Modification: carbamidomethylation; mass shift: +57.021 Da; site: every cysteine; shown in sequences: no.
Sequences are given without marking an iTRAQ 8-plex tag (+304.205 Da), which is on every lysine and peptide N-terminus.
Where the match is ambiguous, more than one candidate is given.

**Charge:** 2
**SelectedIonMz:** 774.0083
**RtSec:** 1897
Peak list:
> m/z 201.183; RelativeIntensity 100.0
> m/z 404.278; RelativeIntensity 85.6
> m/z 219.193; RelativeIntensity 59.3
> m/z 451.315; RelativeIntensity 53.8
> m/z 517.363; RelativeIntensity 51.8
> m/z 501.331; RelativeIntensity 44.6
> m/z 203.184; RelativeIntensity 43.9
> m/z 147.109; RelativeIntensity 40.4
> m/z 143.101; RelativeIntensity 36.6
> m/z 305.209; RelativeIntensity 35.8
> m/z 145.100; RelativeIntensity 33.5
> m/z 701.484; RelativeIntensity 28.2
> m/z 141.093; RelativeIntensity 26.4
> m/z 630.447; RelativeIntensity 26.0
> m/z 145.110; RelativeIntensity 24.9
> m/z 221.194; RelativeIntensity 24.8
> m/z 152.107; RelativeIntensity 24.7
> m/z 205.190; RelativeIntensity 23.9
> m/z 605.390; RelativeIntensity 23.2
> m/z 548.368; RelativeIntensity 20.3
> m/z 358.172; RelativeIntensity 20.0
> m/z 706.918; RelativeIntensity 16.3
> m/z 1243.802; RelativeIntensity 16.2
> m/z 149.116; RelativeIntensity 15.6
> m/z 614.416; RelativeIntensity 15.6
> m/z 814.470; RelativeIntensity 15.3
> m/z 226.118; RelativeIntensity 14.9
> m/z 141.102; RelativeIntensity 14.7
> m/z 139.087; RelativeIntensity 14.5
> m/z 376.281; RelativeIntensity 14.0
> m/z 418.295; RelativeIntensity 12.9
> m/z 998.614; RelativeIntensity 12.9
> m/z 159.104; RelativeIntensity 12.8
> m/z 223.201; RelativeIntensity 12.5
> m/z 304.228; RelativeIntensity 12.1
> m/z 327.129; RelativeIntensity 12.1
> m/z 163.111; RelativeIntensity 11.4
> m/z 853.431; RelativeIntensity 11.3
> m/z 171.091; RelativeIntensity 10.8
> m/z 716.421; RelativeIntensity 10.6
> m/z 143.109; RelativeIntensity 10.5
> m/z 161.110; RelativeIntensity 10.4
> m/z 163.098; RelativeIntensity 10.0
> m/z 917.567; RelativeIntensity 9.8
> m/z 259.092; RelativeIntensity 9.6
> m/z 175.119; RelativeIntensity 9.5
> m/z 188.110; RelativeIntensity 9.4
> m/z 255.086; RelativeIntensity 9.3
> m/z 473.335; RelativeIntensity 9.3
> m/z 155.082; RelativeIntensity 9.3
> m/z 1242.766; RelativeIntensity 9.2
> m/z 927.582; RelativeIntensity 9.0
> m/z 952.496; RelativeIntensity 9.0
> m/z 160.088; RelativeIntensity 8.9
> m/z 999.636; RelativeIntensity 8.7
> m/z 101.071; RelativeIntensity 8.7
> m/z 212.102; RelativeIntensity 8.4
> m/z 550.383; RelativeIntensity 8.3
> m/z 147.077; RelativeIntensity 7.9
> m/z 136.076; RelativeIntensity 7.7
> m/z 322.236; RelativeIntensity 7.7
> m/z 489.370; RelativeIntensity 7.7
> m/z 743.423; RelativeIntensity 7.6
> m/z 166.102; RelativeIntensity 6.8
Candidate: VLIALQGPK (very strong)
Mods: only the fixed ones
Monoisotopic mass: 1546.0068 Da
Matched intensity: 29%
Protein's organism: Microcystis aeruginosa
Observed mass: 1546.002 Da
Order taken from the database: L5-Q6
Identified fragments: 404.278 b1 | 451.315 y1 | 517.363 b2 | 305.209 cleaved tag | 701.484 b4 | 630.447 b3 | 605.390 y3 | 548.368 y2 | 376.281 a1 | 716.421 y4-NH3 | 917.567 y6 | 101.071 imm(Q) | 489.370 a2

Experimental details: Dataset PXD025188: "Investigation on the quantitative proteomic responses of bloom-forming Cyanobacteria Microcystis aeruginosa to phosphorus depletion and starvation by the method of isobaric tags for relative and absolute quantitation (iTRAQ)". In terms of species, the sample is from Microcystis aeruginosa. Conditions of this sample: strain: FACHB-905; material: cells; medium: BG-11 with varied phosphorus; time: 7 days; mixed conditions: phosphorus 5.4 mg/L (2 replicates), 0.054 mg/L (3 replicates), 0 mg/L (3 replicates); fraction: SCX fraction 5. Digestion protease: trypsin. Instrument = Q Exactive HF; fragmentation = HCD.